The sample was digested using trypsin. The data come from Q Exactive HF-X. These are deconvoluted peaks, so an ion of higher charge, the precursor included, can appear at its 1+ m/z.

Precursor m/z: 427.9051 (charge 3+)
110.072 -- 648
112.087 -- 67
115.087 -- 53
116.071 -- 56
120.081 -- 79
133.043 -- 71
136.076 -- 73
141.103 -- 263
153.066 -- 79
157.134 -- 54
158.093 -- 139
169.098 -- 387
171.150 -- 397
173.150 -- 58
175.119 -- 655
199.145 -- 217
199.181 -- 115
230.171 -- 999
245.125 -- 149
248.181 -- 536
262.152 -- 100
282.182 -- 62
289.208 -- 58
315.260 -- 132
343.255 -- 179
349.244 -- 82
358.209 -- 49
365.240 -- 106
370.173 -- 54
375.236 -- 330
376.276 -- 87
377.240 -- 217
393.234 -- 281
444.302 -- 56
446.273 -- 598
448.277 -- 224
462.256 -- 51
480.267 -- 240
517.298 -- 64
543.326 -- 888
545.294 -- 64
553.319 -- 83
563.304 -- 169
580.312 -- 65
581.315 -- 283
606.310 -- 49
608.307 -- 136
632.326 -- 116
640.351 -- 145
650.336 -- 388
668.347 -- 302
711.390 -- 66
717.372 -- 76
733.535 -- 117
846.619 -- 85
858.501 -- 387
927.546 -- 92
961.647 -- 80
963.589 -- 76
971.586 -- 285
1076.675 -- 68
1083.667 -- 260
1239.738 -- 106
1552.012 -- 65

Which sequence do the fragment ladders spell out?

The precursor sits at m/z 427.9051 with charge 3+, so the neutral mass is 1280.693 Da.

y ladder (C-terminus first), start = water + proton (19.018):
y1 175.119: +156.101 = R
y2 262.152: +87.033 = S
y3 375.236: +113.084 = L/I
y4 446.273: +71.037 = A
y5 543.326: +97.053 = P
From the final y ion to the full peptide (MH+): 738.37 = a gap (residues unknown)

b ions in order from the N-terminus, measured from a proton (1.007):
b1 393.234: +392.227 = Y with the terminal +229.16
b2 480.267: +87.033 = S
b3 581.315: +101.048 = T
b4 668.347: +87.032 = S

Between the cleavages of b 668.347 and y 543.326, by the precursor mass: 71.04 = A

The peptide assignment is [TMT6plex]-YSTSAPAISR, for which the calculated mass is 1280.693 Da. These steps cannot tell L from I.

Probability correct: 0.99
Peak labels:
- y1, 175.119
- y2, 262.152
- y3, 375.236
- y4, 446.273
- y5, 543.326
- b1, 393.234
- b2, 480.267
- b3, 581.315
- b4, 668.347
- y1-NH3, 158.093
- y2-NH3, 245.125
- y3-NH3, 358.209
- b2-H2O, 462.256
- b3-H2O, 563.304
- b4-H2O, 650.336
- a1, 365.240
- a3, 553.319
- a4, 640.351
- int(PAI), 282.182
- Imm-R-NH3, 112.087
- Imm-Y, 136.076
- tag ion, 230.171